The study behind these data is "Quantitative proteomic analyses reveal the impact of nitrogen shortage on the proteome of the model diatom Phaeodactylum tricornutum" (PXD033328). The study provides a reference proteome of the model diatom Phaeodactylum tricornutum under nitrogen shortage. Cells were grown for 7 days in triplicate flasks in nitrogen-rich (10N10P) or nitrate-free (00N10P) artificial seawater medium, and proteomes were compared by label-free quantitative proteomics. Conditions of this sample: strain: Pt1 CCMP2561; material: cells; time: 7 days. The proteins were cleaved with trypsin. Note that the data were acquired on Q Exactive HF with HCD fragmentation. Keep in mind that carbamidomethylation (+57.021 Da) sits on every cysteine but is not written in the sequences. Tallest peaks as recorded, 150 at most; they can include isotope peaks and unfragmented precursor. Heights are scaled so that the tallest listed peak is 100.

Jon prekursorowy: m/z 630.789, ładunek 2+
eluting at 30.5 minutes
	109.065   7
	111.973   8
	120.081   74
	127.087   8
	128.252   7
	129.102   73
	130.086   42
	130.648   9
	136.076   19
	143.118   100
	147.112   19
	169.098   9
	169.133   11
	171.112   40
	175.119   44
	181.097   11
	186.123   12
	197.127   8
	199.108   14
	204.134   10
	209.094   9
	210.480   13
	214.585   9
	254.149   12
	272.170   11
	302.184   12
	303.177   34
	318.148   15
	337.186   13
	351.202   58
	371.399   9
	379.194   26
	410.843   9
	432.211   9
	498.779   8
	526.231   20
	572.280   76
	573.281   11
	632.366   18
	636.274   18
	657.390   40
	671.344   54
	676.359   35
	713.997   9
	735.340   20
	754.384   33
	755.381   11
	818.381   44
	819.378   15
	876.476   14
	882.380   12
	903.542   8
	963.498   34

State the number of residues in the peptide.
It has 11 residues.

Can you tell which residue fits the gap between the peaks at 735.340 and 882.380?
Between the peaks lies a gap of 147.040, matching methionine (M) with oxidation, for which the residue mass is 147.035.

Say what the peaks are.
mz,ion
175.119,y1 +R
303.177,y2 +Q
432.211,y3 +E
636.274,y5 +GM[Oxidation]
735.340,y6 +V
882.380,y7 +M[Oxidation]
209.094,b2 +[Gln->pyro-Glu]-QP
379.194,b4 +GI
526.231,b5 +M[Oxidation]
572.280,y5-CH4SO
671.344,y6-CH4SO
818.381,y7-CH4SO
181.097,a2
351.202,a4
573.281,y5-CH4SO+i
819.378,y7-CH4SO+i

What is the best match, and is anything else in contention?
1. [Gln->pyro-Glu]-QPGIM[Oxidation]VGM[Oxidation]EQR: very strong, 99%

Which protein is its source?
Actin (PTTT1_LOCUS22685, A0A8J9X3W5), residues 42 to 52; the same sequence is also encoded elsewhere (other genes: 2).

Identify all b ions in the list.
b2, b4 and b5.